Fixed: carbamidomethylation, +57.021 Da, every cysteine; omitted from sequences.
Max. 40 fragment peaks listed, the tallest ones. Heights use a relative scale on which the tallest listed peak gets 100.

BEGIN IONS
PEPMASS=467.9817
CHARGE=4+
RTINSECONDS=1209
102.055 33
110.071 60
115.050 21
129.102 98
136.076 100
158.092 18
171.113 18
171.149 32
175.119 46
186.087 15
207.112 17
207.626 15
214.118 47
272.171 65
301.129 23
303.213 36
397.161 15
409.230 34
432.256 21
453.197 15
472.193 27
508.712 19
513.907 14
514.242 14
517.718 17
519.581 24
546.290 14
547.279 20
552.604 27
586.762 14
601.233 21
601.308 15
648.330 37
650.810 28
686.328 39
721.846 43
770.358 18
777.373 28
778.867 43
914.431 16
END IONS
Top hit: GGVVNAAKEEHETDEKR
ID confidence: 0.99
Formula: C76H125N25O30 | Monoisotopic mass: 1867.9024 Da | Precursor mass error: -2.5 ppm | Matched intensity: 54% | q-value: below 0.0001 | From protein: U2 snRNP-associated SURP motif-containing protein (U2SURP, O15042) | Location: 138-154 | Species: Homo sapiens | Measured neutral mass: 1867.898 Da | Stretches of unproven order: none
Assignments: y1 = 175.119; y2 = 303.213; y3 = 432.256; y4 = 547.279; y5 = 648.330; y6 = 777.373; y7 = 914.431; y9++ = 586.762; y10++ = 650.810; y11++ = 686.328; y12++ = 721.846; y13++ = 778.867; y13+++ = 519.581; y14+++ = 552.604; b2 = 115.050; b3 = 214.118; y1-NH3 = 158.092; y3-H2O++ = 207.626; y13-NH3++ = 770.358; internal-NA = 186.087; immonium E = 102.055; immonium H = 110.071
Probable co-eluting peptide: HYNGEAYEDDEHHPR, 4+, precursor 467.94. Ions: y2 = 272.171; b2 = 301.129; y3 = 409.230; b4 = 472.193; y4 = 546.290; b5 = 601.233

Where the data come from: Sample organism: Homo sapiens. The proteins underwent trypsin digestion. Fragmentation: HCD; instrument: Q Exactive Plus.